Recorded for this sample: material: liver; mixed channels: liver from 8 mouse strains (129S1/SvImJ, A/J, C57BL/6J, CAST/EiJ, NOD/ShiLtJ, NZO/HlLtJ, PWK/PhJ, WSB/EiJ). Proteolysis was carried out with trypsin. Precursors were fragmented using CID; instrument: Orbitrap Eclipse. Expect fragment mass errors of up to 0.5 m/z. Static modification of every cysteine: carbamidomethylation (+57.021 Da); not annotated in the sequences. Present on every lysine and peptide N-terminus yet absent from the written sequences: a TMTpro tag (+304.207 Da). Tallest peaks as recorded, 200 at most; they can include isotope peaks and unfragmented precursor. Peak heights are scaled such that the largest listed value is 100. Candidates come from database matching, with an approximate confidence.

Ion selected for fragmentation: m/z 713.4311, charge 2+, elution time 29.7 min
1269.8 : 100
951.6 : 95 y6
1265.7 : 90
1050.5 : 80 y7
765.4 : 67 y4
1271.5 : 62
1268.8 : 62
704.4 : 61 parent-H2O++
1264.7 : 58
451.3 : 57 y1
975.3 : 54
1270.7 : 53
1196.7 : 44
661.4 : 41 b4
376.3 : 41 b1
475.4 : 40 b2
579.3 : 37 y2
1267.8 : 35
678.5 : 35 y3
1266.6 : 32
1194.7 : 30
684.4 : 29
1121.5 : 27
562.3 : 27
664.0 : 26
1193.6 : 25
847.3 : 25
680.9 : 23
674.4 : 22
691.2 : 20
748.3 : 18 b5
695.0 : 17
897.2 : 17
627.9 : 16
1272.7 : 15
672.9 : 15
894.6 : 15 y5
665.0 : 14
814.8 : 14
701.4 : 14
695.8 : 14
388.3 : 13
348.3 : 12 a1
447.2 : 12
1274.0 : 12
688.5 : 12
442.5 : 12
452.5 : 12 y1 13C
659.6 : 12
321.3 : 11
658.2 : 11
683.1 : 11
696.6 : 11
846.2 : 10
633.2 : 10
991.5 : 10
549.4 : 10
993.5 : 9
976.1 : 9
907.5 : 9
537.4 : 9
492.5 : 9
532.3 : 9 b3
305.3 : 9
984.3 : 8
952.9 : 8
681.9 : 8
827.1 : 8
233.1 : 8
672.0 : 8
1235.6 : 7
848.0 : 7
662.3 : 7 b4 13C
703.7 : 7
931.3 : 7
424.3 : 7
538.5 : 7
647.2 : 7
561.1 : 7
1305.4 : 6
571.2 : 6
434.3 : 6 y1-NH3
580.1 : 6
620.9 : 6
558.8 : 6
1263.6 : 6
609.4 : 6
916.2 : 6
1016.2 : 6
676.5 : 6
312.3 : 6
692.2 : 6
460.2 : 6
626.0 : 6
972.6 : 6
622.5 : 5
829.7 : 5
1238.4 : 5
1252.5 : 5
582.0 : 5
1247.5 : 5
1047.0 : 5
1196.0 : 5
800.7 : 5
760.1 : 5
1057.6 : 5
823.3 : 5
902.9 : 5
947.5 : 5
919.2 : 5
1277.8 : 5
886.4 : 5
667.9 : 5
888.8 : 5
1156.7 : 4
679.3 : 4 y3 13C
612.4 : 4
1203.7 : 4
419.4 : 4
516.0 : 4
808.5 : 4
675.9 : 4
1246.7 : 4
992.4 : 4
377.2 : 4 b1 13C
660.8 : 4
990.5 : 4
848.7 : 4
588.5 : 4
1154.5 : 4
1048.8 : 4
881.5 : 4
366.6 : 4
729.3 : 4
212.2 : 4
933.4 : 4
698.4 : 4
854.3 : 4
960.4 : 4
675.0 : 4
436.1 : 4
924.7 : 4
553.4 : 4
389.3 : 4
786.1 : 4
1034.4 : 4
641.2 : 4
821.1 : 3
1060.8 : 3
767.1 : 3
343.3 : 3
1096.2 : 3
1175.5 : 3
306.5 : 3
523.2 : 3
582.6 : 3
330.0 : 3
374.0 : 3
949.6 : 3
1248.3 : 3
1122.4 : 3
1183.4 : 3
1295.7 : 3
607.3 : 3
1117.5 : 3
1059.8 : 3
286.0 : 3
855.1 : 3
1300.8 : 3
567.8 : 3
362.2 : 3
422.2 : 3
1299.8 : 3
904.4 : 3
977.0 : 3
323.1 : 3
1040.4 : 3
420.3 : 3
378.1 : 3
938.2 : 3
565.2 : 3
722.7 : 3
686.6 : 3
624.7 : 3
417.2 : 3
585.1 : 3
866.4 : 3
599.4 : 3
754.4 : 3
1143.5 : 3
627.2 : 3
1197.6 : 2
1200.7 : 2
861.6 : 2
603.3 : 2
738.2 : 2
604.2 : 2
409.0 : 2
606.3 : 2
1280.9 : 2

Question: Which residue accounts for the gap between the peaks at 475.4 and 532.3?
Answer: The separation is 56.9, consistent with glycine (G) at residue mass 57.0.

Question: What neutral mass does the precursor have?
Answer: A neutral mass of 1424.848 Da follows from (m/z − 1.00728) × 2.

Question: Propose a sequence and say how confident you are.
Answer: AVGESVQK
P(correct): 99%

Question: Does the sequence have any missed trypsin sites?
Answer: None present.

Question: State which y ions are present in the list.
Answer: y1, y2, y3, y4, y5, y6 and y7.